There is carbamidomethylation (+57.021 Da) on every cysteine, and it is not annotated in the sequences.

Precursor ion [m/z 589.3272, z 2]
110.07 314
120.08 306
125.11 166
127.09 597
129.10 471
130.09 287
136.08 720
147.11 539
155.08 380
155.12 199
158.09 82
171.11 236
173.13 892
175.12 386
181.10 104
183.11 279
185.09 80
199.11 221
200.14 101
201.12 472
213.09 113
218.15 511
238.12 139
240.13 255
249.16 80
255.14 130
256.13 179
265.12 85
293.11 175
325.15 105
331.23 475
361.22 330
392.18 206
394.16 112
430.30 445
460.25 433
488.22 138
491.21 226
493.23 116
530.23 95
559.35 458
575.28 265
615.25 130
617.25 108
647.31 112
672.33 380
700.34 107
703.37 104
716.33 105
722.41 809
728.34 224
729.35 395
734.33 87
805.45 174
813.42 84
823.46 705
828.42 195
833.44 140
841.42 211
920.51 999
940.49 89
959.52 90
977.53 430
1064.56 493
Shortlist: {"LSGPTYEVLAK": "99%"}
Residues whose order the peaks leave open: none
Fragment assignments: 147.11 (y1), 218.15 (y2), 331.23 (y3), 430.30 (y4), 559.35 (y5), 722.41 (y6), 823.46 (y7), 920.51 (y8), 977.53 (y9), 1064.56 (y10), 201.12 (b2), 129.10 (y1-H2O), 130.09 (y1-NH3), 200.14 (y2-H2O), 805.45 (y7-H2O), 959.52 (y9-H2O), 183.11 (b2-H2O), 240.13 (b3-H2O), 173.13 (a2), 127.09 (internal-GP-CO), 155.08 (internal-GP), 171.11 (internal-PT-CO), 181.10 (internal-PT-H2O), 199.11 (internal-PT), 238.12 (internal-GPT-H2O), 256.13 (internal-GPT), 265.12 (internal-TY), 293.11 (internal-YE), 392.18 (internal-YEV), 394.16 (internal-TYE), 491.21 (internal-PTYE), 493.23 (internal-TYEV), 703.37 (internal-PTYEVL), 136.08 (immonium Y)

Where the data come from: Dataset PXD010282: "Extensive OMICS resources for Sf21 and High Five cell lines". The study's record names Spodoptera frugiperda and Trichoplusia ni. The digestion used trypsin. Multiply charged fragments may be listed at their singly charged m/z, since the data were charge-deconvoluted.